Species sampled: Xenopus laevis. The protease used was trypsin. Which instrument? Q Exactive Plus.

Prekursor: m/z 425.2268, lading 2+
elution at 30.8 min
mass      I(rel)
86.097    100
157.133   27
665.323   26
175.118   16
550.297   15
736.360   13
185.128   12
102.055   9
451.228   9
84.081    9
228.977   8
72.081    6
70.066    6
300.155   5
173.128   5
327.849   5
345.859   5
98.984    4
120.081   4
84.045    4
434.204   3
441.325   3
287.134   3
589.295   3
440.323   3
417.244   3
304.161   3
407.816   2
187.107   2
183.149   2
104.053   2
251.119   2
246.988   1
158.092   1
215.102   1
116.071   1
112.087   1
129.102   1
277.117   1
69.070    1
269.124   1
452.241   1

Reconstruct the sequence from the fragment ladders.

A precursor at m/z 425.2268 with charge 2+ means a neutral mass of 848.439 Da.

Start at 19.018 (water plus a proton) and follow the y series from the C-terminus:
y1 175.118: +156.100 = R
y2 304.161: +129.043 = E
y3 451.228: +147.067 = F
y4 550.297: +99.069 = V
y5 665.323: +115.026 = D
y6 736.360: +71.037 = A
Beyond the last y ion, up to the whole peptide (MH+): 113.09 = L/I

Start at 1.007 (a proton) and follow the b series from the N-terminus:
b2 185.128: +184.121 = a gap (could be A + L/I, in either order)
b3 300.155: +115.027 = D

Assigned peptide LADVFER, theoretical mass 848.439 Da. The ladders do not distinguish L from I.

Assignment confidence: 0.99
Peak identities:
  86.097 imm L/I
  157.133 a2
  665.323 y5
  175.118 y1
  550.297 y4
  736.360 y6
  185.128 b2
  102.055 imm E
  451.228 y3
  72.081 imm V
  300.155 b3
  120.081 imm F
  84.045 imm E-H2O
  434.204 y3-NH3
  287.134 y2-NH3
  304.161 y2
  187.107 internal-DV-CO
  158.092 y1-NH3
  215.102 internal-DV
  112.087 imm R-NH3
  277.117 internal-FE